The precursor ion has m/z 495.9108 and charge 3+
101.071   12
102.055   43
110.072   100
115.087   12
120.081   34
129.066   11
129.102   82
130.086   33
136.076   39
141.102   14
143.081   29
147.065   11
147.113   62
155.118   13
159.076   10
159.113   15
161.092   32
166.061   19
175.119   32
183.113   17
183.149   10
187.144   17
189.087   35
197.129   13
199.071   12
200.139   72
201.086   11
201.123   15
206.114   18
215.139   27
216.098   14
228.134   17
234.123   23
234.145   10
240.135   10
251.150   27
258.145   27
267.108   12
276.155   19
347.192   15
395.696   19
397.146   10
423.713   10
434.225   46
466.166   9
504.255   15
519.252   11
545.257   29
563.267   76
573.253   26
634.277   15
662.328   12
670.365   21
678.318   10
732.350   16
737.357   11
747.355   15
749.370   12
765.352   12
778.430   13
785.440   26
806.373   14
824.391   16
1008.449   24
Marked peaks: no assignments
Candidates: unassigned
Precursor neutral mass: 1484.711 Da

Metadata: Species of origin: Drosophila melanogaster. Protein digestion was performed with trypsin. Fragmentation was carried out by HCD, with Q Exactive as the instrument.